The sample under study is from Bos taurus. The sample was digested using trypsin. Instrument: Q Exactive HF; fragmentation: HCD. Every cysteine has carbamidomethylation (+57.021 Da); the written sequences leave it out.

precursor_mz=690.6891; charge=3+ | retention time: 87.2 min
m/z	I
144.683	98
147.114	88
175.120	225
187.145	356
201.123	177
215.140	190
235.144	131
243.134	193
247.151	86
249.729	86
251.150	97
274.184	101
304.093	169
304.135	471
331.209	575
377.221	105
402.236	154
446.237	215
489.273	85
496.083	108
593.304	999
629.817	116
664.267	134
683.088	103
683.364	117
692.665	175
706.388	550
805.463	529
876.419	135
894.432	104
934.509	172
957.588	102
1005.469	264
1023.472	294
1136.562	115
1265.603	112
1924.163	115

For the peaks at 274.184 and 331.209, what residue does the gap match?
For a gap of 57.025, the match is glycine (G), with residue mass 57.021.

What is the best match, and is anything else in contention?
EGETQHIVEIEVIFDGVR
Certainty: 99%
Runners-up: -

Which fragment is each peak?
175.120  y1+
215.140  int EI-CO
243.134  int EI
251.150  int HI
274.184  y2+
331.209  y3+
446.237  y4+
489.273  int EVIF
593.304  y5+
664.267  b6-H2O+
706.388  y6+
805.463  y7+
876.419  b8-H2O+
894.432  b8+
934.509  y8+
1005.469  b9-H2O+
1023.472  b9+
1136.562  b10+
1265.603  b11+

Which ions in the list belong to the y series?
y1, y2, y3, y4, y5, y6, y7 and y8.

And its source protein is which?
FRAS1-related extracellular matrix protein 2 (FREM2, F1MFH3), residues 2314 to 2331.

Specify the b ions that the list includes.
b8, b9, b10 and b11.